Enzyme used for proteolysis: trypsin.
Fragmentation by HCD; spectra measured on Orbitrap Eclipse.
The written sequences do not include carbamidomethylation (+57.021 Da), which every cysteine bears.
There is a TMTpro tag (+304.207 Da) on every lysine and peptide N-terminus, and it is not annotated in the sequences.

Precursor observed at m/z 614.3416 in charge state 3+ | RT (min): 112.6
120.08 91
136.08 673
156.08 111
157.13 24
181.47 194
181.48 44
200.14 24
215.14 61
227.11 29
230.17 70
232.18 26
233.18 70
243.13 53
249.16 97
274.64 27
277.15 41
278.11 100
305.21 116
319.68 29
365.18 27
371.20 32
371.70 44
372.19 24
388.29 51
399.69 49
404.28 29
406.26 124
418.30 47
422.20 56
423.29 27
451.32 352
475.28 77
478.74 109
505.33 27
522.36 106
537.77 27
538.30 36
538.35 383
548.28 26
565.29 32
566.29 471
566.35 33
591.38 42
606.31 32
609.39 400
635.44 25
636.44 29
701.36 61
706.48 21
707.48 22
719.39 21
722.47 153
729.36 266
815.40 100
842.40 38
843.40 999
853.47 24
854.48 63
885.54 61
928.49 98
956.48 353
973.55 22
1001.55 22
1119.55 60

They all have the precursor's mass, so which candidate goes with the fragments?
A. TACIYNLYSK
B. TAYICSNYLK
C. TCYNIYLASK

C, which is TCYNIYLASK. Number of matched b and y ions: 3 for A, 2 for B and 11 for C.

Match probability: 99%
Ions assigned:
136.08  Imm-Y
249.16  internal IY-CO
277.15  internal IY
278.11  internal YN
305.21  whole tag
406.26  b1
451.32  y1
538.30  a2
538.35  y2
548.28  b2-H2O
566.29  b2
591.38  y3-H2O
609.39  y3
701.36  a3
722.47  y4
729.36  b3
815.40  a4
843.40  b4
885.54  y5
928.49  a5
956.48  b5
1119.55  b6